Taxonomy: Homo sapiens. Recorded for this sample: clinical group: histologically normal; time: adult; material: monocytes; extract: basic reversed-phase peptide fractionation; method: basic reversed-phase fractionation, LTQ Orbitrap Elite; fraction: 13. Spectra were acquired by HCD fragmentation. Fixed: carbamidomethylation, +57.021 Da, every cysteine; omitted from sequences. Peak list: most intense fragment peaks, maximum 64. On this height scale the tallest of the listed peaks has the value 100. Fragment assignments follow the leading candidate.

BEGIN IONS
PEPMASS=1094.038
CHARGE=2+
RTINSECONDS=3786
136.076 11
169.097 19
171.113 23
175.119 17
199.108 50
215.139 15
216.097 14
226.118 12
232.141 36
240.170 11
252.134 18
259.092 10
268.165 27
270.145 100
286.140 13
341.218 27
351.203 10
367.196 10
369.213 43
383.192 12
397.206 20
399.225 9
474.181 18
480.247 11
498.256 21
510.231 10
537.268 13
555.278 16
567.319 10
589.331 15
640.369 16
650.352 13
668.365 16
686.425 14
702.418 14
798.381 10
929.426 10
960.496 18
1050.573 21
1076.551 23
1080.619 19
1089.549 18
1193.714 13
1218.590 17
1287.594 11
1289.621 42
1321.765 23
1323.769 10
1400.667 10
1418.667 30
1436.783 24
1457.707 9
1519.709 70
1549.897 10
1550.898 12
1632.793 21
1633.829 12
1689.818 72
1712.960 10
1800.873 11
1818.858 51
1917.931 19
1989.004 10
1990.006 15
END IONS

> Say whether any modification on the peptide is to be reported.
No, none to report.

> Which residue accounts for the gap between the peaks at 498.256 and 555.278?
The observed gap, 57.022, agrees with the residue mass of glycine (G), 57.021.

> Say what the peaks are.
y5 589.331, y6 +L 702.418, y8 +EE 960.496, y9 +E 1089.549, y10 +E 1218.590, y11 +A 1289.621, y12 +E 1418.667, y13 +T 1519.709, y14 +L 1632.793, y15 +G 1689.818, y16 +E 1818.858, y17 +V 1917.931, b2 +TP 199.108, b3 +A 270.145, b4 +V 369.213, b5 +E 498.256, b6 +G 555.278, b7 +L 668.365, y2-18 215.139, y12-18 1400.667, b3-18 252.134, b4-18 351.203, b5-18 480.247, b6-18 537.268, b7-18 650.352, a2 171.113, a4 341.218, a7 640.369, int PA 169.097, int EE 259.092, int PAV 268.165, int VEG 286.140, int PAVE 397.206, int VEGL 399.225

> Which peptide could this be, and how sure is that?
TPAVEGLTEAEEEELRAELT (firm)